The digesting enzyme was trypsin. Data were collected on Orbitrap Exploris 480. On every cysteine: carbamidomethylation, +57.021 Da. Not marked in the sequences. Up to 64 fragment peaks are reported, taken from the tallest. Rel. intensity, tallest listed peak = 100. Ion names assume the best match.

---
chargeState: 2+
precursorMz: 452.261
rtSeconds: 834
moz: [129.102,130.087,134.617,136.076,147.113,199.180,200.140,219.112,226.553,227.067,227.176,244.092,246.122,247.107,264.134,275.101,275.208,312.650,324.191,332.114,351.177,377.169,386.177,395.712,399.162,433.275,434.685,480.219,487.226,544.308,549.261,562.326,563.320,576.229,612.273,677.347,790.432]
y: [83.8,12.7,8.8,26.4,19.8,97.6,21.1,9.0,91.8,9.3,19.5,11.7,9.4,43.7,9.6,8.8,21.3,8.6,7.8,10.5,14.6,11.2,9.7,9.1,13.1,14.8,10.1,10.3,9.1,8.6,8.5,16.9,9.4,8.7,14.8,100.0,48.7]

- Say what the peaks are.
  147.11 y1+, 275.21 y2+, 433.28 y4+, 677.35 y6+, 790.43 y7+, 227.18 b2+, 129.10 y1-H2O+, 130.09 y1-NH3+, 544.31 y5-H2O+, 324.19 b3-H2O+, 199.18 a2+, 200.14 internal AK

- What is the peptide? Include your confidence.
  {"LLDESAKK": "99%"}

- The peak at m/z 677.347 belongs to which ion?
  That's y6+ at m/z 677.347, in other words the last 6 residues (DESAKK), charge 1+.

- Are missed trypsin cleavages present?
  The chain stayed uncut after K7, which makes 1.